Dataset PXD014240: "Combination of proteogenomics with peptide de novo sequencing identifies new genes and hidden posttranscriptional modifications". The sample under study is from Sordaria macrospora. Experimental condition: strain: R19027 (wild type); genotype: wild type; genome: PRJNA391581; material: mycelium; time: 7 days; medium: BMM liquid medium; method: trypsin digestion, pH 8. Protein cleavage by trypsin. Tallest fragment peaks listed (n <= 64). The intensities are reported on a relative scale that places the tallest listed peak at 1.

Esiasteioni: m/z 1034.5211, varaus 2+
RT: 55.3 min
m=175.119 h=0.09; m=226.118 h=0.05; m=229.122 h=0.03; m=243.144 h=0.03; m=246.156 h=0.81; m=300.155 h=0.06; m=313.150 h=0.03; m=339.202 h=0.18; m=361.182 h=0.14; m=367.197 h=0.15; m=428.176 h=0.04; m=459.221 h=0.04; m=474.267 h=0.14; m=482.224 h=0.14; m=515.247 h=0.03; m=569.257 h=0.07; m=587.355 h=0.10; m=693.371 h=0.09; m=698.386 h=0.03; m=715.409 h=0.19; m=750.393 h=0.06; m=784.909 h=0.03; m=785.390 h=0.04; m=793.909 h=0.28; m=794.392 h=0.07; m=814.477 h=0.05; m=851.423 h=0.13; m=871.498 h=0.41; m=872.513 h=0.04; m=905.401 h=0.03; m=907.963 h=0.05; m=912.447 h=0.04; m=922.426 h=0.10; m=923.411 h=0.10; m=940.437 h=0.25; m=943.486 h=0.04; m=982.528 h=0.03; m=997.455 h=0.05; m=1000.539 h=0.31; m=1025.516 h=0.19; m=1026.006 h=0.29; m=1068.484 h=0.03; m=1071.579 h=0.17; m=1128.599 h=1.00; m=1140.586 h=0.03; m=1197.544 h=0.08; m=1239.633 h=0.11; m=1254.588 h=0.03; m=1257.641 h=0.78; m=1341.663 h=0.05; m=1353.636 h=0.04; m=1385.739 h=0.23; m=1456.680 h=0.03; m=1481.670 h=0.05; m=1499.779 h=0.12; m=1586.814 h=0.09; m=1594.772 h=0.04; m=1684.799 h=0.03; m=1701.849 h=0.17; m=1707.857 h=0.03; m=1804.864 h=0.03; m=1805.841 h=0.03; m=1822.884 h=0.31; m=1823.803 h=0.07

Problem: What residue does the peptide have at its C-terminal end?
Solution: Arginine (R)

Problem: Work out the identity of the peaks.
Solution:
  175.119 y1+
  226.118 a3+
  243.144 int NK
  246.156 y2+
  300.155 int AID
  339.202 a4+
  361.182 y3+
  367.197 b4+
  459.221 int SNKE
  474.267 y4+
  482.224 b5+
  569.257 b6+
  587.355 y5+
  693.371 y13++
  698.386 y6-NH3+
  715.409 y6+
  750.393 y14++
  784.909 y15-H2O++
  785.390 y15-NH3++
  793.909 y15++
  814.477 y7+
  851.423 y16++
  871.498 y8+
  907.963 y17++
  912.447 a9+
  922.426 b9-H2O+
  923.411 b9-NH3+
  940.437 b9+
  943.486 y18++
  982.528 y9-H2O+
  997.455 b10+
  1000.539 y9+
  1025.516 p-H2O++
  1026.006 p-NH3++
  1068.484 b11+
  1071.579 y10+
  1128.599 y11+
  1197.544 b12+
  1239.633 y12-H2O+
  1257.641 y12+
  1353.636 b14+
  1385.739 y13+
  1499.779 y14+
  1586.814 y15+
  1594.772 b16+
  1684.799 y16-NH3+
  1701.849 y16+
  1707.857 b17+
  1804.864 b18-H2O+
  1805.841 b18-NH3+
  1822.884 b18+

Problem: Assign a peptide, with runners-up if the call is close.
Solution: [-17.0265]-QAAIDSNKEGAEGVQILDAR, very high

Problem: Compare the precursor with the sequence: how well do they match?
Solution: Calculation gives m/z 1034.5189, hence an error of +2.1 ppm.

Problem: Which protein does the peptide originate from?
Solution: Rhodanese domain-containing protein (SMACR_07393, A0A8S8ZGU9), residues 200 to 219.

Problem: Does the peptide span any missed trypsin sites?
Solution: 1 in total, after K8.